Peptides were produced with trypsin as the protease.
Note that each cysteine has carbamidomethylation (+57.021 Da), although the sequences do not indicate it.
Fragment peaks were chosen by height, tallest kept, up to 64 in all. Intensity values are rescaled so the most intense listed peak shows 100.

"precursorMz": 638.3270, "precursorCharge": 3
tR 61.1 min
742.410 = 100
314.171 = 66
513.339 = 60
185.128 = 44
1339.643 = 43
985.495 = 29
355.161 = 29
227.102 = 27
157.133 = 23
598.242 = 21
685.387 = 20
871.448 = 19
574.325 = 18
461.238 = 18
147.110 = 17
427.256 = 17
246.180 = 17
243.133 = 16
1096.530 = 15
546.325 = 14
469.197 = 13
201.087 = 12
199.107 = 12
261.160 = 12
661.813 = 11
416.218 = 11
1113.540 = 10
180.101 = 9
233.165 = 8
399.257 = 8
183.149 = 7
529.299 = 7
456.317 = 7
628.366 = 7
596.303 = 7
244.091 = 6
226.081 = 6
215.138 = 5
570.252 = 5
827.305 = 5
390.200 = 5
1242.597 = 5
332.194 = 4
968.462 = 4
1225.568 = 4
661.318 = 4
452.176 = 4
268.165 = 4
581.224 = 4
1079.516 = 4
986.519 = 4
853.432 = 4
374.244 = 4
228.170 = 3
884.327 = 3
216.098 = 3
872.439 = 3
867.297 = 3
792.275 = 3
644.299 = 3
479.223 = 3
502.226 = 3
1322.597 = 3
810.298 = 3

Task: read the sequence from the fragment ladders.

Neutral precursor mass: 1911.959 Da, from m/z 638.3270 at charge 3+.

Starting from water plus a proton (19.018), the y series reads from the C-terminus:
y2 246.180: +227.162 = a gap that may be K + V (this step gives no order)
y4 456.317: +210.137 = a gap that may be L/I + P (this step gives no order)
y5 513.339: +57.022 = G
y6 628.366: +115.027 = D
y7 685.387: +57.021 = G
y8 742.410: +57.023 = G
y9 871.448: +129.038 = E
y10 985.495: +114.047 = N
y11 1113.540: +128.045 = Q
y12 1242.597: +129.057 = E
y13 1339.643: +97.046 = P
The last y ion falls 573.32 short of MH+, which corresponds to a gap of unknown composition

Series: b; read from: N-terminus; start: a proton (1.007):
b2 185.128: +184.121 = a gap that may be A + L/I (this step gives no order)
b3 314.171: +129.043 = E
b4 427.256: +113.085 = L/I
b5 574.325: +147.069 = F

These steps get as far as {184.121}ELFPEQNEGGDG{210.137}{227.162}, leaving the gaps open. Any L could be I.

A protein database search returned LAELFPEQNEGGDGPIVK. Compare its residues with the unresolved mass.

Gap 184.121 -> LA (184.121)
Gap 210.137 -> PI (210.137)
Gap 227.162 -> VK (227.163)
Peptide mass: 1911.958 Da (calculated).

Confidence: firm, 99%
Explained peaks:
ion	m/z
a(2)	157.133
b(2)	185.128
internal-PE-CO	199.107
internal-AE	201.087
internal-EL-CO	215.138
internal-NE-CO	216.098
internal-NE-H2O	226.081
internal-PE	227.102
y(2)-H2O	228.170
internal-LF-CO	233.165
internal-EL	243.133
internal-NE	244.091
y(2)	246.180
internal-LF	261.160
internal-GPI	268.165
b(3)	314.171
internal-PEQ	355.161
internal-ELF	390.200
a(4)	399.257
b(4)	427.256
y(4)	456.317
internal-AELF	461.238
internal-FPEQ	502.226
y(5)	513.339
a(5)	546.325
b(5)	574.325
internal-PEQNE	598.242
y(6)	628.366
y(13)-H2O^2	661.318
y(13)-NH3^2	661.813
y(7)	685.387
y(8)	742.410
y(9)-H2O	853.432
y(9)	871.448
y(10)-NH3	968.462
y(10)	985.495
y(11)-NH3	1096.530
y(11)	1113.540
y(12)-NH3	1225.568
y(12)	1242.597
y(13)	1339.643